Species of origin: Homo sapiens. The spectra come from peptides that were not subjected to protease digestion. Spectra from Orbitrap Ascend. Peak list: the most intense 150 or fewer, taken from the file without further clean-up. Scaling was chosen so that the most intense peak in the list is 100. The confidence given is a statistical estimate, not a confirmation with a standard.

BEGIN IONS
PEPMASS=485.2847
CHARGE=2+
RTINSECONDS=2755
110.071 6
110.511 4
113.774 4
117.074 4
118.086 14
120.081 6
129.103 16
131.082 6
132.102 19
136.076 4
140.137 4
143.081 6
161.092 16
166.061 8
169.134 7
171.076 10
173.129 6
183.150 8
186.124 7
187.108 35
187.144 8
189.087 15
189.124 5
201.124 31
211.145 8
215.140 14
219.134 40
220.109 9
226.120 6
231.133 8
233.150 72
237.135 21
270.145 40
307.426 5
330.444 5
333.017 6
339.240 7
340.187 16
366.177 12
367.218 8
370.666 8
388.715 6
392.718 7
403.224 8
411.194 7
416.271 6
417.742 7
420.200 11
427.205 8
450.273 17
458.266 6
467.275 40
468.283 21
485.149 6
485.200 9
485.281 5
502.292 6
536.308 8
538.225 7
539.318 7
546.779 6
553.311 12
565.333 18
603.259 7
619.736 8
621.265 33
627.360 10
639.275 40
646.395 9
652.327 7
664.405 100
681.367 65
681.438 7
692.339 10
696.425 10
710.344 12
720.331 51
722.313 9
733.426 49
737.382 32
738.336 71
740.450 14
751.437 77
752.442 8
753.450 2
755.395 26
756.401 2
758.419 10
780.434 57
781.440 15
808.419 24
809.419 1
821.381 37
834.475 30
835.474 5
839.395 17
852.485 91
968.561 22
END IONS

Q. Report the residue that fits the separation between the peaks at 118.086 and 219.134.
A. Peak-to-peak difference 101.048; matches threonine (T), residue mass 101.048.

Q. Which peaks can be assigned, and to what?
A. y1 = 118.086 | y2-H2O = 201.124 | y2 = 219.134 | b3 = 339.240 | internal PLE = 340.187 | b7-H2O²⁺ = 367.218 | b8-H2O²⁺ = 417.742 | b4-H2O = 450.273 | y5 = 502.292 | internal PLEPV = 536.308 | b5 = 565.333 | b6-H2O = 646.395 | b6 = 664.405 | b7-H2O = 733.426 | b7 = 751.437 | b7 M+1 = 752.442 | b7 M+2 = 753.450 | b8-H2O = 834.475 | b8-H2O M+1 = 835.474 | b8 = 852.485

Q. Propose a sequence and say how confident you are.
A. KPLEPVSTV
Confidence: confident, 99%
Close rivals: none close
Another precursor seems to contribute: VHEGDTVTL/2 at m/z 485.75, with y1 = 132.102 | y2 = 233.150 | b2 = 237.135 | b3 = 366.177 | b5 = 538.225 | b6 = 639.275 | b8 = 839.395